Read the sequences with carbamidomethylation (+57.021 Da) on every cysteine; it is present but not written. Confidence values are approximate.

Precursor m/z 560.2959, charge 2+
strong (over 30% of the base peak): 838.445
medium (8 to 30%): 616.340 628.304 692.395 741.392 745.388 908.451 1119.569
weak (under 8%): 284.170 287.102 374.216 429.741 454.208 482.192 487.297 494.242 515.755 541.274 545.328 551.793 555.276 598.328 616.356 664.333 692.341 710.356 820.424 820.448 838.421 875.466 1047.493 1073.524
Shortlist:
1. (pyro)-QAVPLSQEHK, probability 99%
PTMs: cyclisation to pyroglutamate on the N-terminus | Chemical formula: C49H78N14O16 | Precursor mass error: +4.7 ppm | Matched intensity: 55% | Backbone bonds with an ion: 5 of 9 | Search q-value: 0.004 | Measured neutral mass: 1118.577 Da | Stretches of unproven order: Q1-V3, Q7-E8, H9-K10
Peak labels:
284.17	y2
541.27	y4
555.28	int PLSQE
628.30	y5
692.34	int PLSQEH
741.39	y6
820.42	y7-H2O
838.45	y7

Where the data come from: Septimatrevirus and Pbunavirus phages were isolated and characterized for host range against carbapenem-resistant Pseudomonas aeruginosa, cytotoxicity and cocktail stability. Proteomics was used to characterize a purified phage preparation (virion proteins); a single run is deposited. Protein cleavage by trypsin. Tandem mass spectra were obtained on timsTOF HT.